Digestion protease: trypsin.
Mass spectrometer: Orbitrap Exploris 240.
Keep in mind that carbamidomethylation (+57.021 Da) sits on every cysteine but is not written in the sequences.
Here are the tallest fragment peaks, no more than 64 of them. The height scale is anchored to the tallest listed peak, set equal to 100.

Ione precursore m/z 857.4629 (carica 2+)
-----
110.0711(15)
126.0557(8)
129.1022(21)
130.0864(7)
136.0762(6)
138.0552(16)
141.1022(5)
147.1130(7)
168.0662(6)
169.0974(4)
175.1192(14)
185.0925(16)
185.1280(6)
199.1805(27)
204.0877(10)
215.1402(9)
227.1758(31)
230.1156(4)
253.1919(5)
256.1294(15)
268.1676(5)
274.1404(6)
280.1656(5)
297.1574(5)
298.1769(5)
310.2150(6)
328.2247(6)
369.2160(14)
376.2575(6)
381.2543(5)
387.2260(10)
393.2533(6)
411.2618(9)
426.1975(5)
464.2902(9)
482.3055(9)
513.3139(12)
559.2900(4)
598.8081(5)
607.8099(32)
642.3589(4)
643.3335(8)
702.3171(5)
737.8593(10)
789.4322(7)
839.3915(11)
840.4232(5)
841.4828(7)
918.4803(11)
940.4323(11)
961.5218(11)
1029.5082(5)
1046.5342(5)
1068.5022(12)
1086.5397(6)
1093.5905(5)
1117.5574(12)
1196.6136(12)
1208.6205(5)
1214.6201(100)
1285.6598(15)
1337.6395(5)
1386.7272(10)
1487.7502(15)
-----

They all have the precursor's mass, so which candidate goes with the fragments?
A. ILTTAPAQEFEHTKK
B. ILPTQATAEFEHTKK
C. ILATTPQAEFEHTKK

The answer is A. Matched b and y ions: 17 for A, 8 for B and 12 for C.

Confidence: confident, 99%
Peak assignments: y_1 (147.1130) | y_3 (376.2575) | y_4 (513.3139) | y_5 (642.3589) | y_6 (789.4322) | y_7 (918.4803) | y_8 (1046.5342) | y_9 (1117.5574) | y_9(2+) (559.2900) | y_10 (1214.6201) | y_10(2+) (607.8099) | y_11 (1285.6598) | y_11(2+) (643.3335) | y_12 (1386.7272) | y_13 (1487.7502) | b_2 (227.1758) | b_3 (328.2247) | y_1-H2O (129.1022) | y_1-NH3 (130.0864) | y_8-NH3 (1029.5082) | y_10-H2O (1196.6136) | y_10-H2O(2+) (598.8081) | b_3-H2O (310.2150) | b_4-H2O (411.2618) | b_5-H2O (482.3055) | a_2 (199.1805) | int. AP-CO (141.1022) | int. AP (169.0974) | int. LT (215.1402) | int. TTA-H2O (256.1294) | int. TTA (274.1404) | int. PAQ (297.1574) | int. LTTA (387.2260) | int. PAQE (426.1975) | int. PAQEFE (702.3171) | H immonium (110.0711)